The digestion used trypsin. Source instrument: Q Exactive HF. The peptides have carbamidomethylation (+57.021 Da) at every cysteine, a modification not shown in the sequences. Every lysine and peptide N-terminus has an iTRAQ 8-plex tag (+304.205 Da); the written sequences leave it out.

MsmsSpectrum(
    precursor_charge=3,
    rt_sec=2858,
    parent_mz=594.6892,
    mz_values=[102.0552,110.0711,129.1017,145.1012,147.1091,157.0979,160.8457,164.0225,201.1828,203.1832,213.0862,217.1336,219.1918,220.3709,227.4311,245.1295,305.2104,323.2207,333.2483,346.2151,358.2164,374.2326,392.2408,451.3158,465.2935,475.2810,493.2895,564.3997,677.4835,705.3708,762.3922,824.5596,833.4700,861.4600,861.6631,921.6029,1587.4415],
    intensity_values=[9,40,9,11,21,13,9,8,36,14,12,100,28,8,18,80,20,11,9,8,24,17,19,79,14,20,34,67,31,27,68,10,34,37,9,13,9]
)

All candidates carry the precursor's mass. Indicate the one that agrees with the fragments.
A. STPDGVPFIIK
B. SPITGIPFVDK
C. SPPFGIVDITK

The answer is A. Counting the matched b and y ions gives 10 for A, 2 for B and 2 for C.

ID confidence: very high, 99%
Peak labels: {"129.1017": "GV-CO internal", "157.0979": "GV internal", "213.0862": "PD internal", "217.1336": "PF-CO internal", "245.1295": "PF internal", "305.2104": "intact tag", "392.2408": "b1", "451.3158": "y1", "465.2935": "a2", "475.2810": "b2-H2O", "493.2895": "b2", "564.3997": "y2", "677.4835": "y3", "705.3708": "b4", "762.3922": "b5", "824.5596": "y4", "861.4600": "b6", "921.6029": "y5"}